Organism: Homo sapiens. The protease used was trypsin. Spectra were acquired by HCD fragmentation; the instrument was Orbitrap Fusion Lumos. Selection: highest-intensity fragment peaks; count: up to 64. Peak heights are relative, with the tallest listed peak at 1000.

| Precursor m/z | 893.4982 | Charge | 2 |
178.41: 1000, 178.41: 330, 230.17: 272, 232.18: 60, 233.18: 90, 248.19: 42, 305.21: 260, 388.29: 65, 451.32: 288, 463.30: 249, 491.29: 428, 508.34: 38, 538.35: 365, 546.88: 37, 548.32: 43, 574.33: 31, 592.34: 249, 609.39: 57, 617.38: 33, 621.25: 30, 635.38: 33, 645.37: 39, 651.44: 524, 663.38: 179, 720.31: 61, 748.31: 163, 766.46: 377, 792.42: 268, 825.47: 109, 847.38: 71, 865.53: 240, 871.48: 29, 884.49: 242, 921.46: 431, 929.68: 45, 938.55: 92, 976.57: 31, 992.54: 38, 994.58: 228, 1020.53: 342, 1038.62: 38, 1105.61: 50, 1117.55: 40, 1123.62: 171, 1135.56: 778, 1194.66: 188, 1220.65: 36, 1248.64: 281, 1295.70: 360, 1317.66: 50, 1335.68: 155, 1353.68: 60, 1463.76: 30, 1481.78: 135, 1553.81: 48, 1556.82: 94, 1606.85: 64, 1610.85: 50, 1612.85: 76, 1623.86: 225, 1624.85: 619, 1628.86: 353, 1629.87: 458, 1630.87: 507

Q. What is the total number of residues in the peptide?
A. The peptide has 10 residues.

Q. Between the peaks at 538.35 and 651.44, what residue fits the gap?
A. The peaks are 113.09 apart, matching leucine or isoleucine (L/I) with residue mass 113.08.

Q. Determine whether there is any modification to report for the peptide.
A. The answer is yes: a TMTpro tag on the N-terminus and a TMTpro tag on K10.

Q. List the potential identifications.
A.
1) (tmtpro)-WTAEEVDLSK(tmtpro) (prob. 99%)

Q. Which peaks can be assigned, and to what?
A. 1135.56 -> b7, 651.44 -> y3, 921.46 -> b5, 491.29 -> b1, 766.46 -> y4, 538.35 -> y2, 1295.70 -> y9, 1020.53 -> b6, 451.32 -> y1, 1248.64 -> b8, 792.42 -> b4, 305.21 -> tag ion, 592.34 -> b2, 463.30 -> a1, 884.49 -> precursor-H2O²⁺, 865.53 -> y5, 994.58 -> y6, 1194.66 -> y8, 663.38 -> b3, 1123.62 -> y7, 1335.68 -> b9, 1317.66 -> b9-H2O, 1105.61 -> y7-H2O, 1117.55 -> b7-H2O, 645.37 -> b3-H2O, 992.54 -> a6, 1220.65 -> a8, 635.38 -> a3, 574.33 -> b2-H2O, 976.57 -> y6-H2O

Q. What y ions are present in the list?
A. y1, y2, y3, y4, y5, y6, y7, y8 and y9.

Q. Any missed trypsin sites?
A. No missed cleavages.

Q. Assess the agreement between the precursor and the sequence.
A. A theoretical m/z of 893.4976 puts the error at +0.7 ppm.